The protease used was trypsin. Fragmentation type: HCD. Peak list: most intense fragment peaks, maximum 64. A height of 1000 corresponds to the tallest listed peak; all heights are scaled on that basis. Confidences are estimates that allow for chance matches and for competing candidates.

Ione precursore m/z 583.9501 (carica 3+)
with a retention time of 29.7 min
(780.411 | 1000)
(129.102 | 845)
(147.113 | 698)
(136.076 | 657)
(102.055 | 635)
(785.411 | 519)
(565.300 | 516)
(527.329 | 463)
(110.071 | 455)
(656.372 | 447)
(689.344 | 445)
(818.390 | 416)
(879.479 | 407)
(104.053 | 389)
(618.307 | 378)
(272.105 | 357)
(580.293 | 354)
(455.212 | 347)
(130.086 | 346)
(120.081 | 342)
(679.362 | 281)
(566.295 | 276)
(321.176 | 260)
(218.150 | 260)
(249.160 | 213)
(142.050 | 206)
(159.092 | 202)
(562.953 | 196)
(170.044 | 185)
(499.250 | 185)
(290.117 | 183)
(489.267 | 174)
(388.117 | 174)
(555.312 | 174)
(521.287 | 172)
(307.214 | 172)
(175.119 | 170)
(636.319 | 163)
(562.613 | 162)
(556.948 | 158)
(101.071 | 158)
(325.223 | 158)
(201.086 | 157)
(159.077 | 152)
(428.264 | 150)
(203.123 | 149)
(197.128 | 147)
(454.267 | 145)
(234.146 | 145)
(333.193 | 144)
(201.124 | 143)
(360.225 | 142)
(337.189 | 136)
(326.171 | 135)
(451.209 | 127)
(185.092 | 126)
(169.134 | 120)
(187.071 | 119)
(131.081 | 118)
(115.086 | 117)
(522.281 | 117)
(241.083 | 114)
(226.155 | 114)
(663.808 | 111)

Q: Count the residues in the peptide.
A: Its length is 16 residues.

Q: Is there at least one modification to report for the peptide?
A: Yes; oxidation on M8.

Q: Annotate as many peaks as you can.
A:
102.055: imm E
104.053: imm M
129.102: y1-H2O
130.086: y1-NH3
147.113: y1
201.124: y2-NH3
218.150: y2
360.225: y4
428.264: b4
489.267: y5
527.329: b5
562.613: precursor-CH4SO^3
562.953: precursor-CH4SO^3+i
618.307: y6
656.372: b6
689.344: y7
785.411: b7
818.390: y8

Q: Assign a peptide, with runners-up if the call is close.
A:
- LRSAVEEM(+15.99)EAEEAAAK (prob. 99%)